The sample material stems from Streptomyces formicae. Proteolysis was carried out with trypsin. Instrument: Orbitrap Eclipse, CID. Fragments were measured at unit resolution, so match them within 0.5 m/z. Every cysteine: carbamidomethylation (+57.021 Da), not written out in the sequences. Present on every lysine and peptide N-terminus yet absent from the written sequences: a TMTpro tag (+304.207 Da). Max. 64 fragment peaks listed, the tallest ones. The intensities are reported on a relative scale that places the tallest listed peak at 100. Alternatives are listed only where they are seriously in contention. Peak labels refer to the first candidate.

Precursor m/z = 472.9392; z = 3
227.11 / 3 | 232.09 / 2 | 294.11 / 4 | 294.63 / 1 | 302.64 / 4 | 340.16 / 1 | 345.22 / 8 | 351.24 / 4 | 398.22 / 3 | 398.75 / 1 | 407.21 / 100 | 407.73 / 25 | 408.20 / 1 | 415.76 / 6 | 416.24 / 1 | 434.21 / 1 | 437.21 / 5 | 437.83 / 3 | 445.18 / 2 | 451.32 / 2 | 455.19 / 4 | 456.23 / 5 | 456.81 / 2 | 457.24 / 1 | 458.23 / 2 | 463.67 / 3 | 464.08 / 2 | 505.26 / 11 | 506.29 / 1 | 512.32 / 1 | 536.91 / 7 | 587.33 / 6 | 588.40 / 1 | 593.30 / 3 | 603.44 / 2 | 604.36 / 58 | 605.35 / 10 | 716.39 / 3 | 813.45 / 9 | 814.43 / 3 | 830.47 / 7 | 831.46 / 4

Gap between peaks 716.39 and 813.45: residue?
For a gap of 97.06, the match is proline (P), with residue mass 97.05.

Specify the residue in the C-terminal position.
R, arginine.

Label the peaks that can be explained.
232.09	y2
345.22	y3
587.33	y5
294.11	y5^2
716.39	y6
813.45	y7
407.21	y7^2
505.26	b2
604.36	b3
830.47	b5
415.76	b5^2
536.91	b7^2
593.30	b8^2
456.23	y4-H2O
398.22	y7-H2O^2
506.29	b2 M+1
588.40	y5 M+1
605.35	b3 M+1
814.43	y7 M+1
831.46	b5 M+1

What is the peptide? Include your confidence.
AEVPEIEIGR
Confidence: confident
Competing matches: none close